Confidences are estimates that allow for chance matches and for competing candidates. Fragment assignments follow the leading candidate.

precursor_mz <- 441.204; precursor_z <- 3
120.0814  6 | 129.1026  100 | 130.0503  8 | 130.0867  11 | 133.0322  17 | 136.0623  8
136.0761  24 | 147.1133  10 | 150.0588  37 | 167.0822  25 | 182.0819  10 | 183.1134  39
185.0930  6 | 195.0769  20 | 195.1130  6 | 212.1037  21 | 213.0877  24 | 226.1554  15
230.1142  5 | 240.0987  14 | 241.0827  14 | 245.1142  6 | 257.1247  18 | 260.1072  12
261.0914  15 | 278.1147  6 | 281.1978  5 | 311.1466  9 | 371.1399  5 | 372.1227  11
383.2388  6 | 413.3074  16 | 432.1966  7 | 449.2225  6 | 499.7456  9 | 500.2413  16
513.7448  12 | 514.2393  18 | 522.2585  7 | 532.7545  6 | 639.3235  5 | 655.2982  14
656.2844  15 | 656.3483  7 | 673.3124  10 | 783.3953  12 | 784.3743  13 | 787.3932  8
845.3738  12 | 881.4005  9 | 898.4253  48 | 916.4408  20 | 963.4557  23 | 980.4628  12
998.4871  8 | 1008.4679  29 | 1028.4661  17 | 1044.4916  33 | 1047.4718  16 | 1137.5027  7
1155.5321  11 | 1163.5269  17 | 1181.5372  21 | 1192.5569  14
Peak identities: 150.06 (y1 +M), 278.11 (y2 +Q), 532.75 (y8++), 673.31 (b5), 1044.49 (b8 +KNE), 260.11 (y2-H2O), 261.09 (y2-NH3), 787.39 (y6-H2O), 916.44 (y7-NH3), 1047.47 (y8-NH3), 240.10 (b2-H2O), 241.08 (b2-NH3), 371.14 (b3-H2O), 372.12 (b3-NH3), 655.30 (b5-H2O), 656.28 (b5-NH3), 783.40 (b6-H2O), 784.37 (b6-NH3), 898.43 (b7-NH3), 449.22 (b7-H2O++), 513.74 (b8-H2O++), 514.24 (b8-NH3++), 1155.53 (b9-NH3), 230.11 (a2)
Putative peptide: QEMQRKNEQM
Chance of being right: 0.90
Modified residues: none; Chemical formula: C51H88N18O19S2; Cleavages seen: 4 of 9; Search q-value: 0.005; Source protein: Guanylate-binding protein 1 (GBP1, P32455); Position in protein: 507-516; Organism: Homo sapiens

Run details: Sample: Homo sapiens. No protease step here; the peptides were measured undigested. Mass spectrometer used: orbitrap.